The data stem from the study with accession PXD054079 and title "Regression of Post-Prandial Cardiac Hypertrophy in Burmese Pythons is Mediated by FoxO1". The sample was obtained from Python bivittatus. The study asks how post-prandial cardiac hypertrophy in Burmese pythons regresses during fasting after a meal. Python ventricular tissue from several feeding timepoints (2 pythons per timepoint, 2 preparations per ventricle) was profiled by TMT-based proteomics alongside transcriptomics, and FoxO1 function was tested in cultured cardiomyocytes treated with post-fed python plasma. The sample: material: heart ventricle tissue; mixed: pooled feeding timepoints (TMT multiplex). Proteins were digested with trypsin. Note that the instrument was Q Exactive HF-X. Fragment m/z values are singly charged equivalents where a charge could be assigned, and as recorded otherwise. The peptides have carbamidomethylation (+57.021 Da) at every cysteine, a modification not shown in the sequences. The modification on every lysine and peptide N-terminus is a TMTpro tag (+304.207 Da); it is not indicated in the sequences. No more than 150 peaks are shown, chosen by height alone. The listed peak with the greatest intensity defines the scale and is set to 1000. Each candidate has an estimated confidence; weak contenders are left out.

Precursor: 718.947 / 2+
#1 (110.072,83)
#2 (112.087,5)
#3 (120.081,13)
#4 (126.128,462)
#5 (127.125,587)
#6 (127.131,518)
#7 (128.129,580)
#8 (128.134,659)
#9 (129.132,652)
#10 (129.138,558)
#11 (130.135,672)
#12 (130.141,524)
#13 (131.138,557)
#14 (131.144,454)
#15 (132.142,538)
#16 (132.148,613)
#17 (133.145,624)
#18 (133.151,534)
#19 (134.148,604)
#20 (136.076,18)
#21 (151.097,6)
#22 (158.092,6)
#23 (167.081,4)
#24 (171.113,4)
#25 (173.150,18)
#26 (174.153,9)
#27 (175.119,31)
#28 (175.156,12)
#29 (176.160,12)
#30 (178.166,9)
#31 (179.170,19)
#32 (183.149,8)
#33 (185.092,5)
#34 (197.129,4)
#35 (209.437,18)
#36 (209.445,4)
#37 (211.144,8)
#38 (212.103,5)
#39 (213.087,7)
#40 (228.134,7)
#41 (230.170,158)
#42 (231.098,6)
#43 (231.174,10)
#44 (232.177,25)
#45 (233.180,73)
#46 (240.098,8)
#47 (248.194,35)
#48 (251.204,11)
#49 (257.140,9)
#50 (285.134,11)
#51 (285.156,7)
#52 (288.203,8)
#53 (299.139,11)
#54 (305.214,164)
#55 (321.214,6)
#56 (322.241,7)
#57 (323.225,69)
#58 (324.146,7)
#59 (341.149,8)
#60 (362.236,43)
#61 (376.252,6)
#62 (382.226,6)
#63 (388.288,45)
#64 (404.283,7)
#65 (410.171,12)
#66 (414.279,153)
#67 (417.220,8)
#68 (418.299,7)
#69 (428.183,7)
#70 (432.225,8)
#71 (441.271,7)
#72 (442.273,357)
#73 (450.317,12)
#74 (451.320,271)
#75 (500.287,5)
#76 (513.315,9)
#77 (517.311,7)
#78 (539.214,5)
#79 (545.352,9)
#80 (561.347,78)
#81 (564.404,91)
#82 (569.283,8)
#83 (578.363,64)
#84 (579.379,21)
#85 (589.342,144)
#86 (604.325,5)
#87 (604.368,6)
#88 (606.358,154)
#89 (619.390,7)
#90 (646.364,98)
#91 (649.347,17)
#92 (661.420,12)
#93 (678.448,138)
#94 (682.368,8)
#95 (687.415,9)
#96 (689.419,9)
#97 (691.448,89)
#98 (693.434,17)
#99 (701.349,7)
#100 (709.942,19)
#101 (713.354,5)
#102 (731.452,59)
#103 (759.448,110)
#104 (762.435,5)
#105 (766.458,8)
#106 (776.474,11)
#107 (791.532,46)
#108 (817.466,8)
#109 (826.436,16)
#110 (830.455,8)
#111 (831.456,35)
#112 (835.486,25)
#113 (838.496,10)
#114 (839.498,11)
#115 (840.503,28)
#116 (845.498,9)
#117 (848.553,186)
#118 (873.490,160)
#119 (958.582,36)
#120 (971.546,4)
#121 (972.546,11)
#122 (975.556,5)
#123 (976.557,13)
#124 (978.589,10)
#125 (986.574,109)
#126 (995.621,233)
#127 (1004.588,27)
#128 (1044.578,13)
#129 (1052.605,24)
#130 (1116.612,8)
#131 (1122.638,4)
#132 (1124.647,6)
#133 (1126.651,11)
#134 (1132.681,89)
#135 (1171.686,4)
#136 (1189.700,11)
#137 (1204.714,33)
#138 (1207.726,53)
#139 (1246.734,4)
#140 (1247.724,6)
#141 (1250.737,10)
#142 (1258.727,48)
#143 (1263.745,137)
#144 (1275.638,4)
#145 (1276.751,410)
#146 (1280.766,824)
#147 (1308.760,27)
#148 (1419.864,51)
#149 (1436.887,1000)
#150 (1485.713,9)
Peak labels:
| m/z | ion |
|---|---|
| 110.07 | immonium H |
| 120.08 | immonium F |
| 126.13 | tag reporter |
| 127.13 | tag reporter |
| 127.13 | tag reporter |
| 128.13 | tag reporter |
| 128.13 | tag reporter |
| 129.13 | tag reporter |
| 129.14 | tag reporter |
| 130.14 | tag reporter |
| 130.14 | tag reporter |
| 131.14 | tag reporter |
| 131.14 | tag reporter |
| 132.14 | tag reporter |
| 132.15 | tag reporter |
| 133.15 | tag reporter |
| 133.15 | tag reporter |
| 134.15 | tag reporter |
| 285.16 | int. GLN |
| 305.21 | tag ion |
| 414.28 | a_1 |
| 432.23 | int. FGLN |
| 442.27 | b_1 |
| 451.32 | y_1 |
| 561.35 | a_2 |
| 564.40 | y_2 |
| 589.34 | b_2 |
| 646.36 | b_3 |
| 661.42 | y_3-NH3 |
| 678.45 | y_3 |
| 709.94 | precursor-H2O²⁺ |
| 731.45 | a_4 |
| 759.45 | b_4 |
| 791.53 | y_4 |
| 845.50 | a_5 |
| 848.55 | y_5 |
| 873.49 | b_5 |
| 958.58 | a_6 |
| 978.59 | y_6-NH3 |
| 986.57 | b_6 |
| 995.62 | y_6 |
| 1436.89 | precursor |
Suggested sequence: HFGLNLK
Assignment confidence: 99%
Could also be: nothing close
Molecular formula: C55[13C]14H111N13[15N]4O15
Protein match: Laminin subunit alpha-2 (LAMA2, A0A9F5ICV6)
Protein's organism: Python bivittatus
Order not fixed by the main ion series: none